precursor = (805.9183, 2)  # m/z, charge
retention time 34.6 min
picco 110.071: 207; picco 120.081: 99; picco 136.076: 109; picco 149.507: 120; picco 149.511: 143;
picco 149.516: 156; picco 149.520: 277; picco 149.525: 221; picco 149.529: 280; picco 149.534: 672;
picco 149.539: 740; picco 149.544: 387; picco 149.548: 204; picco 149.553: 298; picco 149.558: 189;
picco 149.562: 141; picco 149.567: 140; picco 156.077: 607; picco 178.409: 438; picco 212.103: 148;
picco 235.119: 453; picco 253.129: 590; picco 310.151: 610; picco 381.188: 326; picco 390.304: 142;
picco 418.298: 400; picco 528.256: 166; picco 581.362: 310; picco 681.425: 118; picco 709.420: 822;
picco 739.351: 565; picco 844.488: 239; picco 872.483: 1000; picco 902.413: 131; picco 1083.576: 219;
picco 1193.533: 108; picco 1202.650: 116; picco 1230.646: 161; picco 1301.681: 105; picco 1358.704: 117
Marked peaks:
ion	m/z
y1	156.08
y2	253.13
y3	310.15
y4	381.19
y5	528.26
y7	739.35
y8	902.41
y10	1193.53
b1	418.30
b2	581.36
b3	709.42
b4	872.48
b6	1083.58
b7	1230.65
b8	1301.68
b9	1358.70
y2-H2O	235.12
a1	390.30
a3	681.43
a4	844.49
a7	1202.65
int(PN)	212.10
H immonium	110.07
F immonium	120.08
Y immonium	136.08
Hits:
- (+304.21)-LYQYPNFAGPH [confident, 99%]
Elemental formula: C71[13C]7H108N16[15N]2O19; Precursor error: +0.4 ppm; Matched intensity: 64%; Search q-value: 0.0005; Protein: Eukaryotic translation initiation factor 2A (EIF2A, Q9BY44); Organism: Homo sapiens; Measured neutral mass: 1609.822 Da; Peptide ends: one end was not made by the enzyme; Residues whose order the peaks leave open: P5-N6

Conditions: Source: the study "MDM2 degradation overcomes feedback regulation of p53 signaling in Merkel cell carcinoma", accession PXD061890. Sample: Homo sapiens. The protease used was trypsin. Measured on Orbitrap Fusion Lumos (HCD).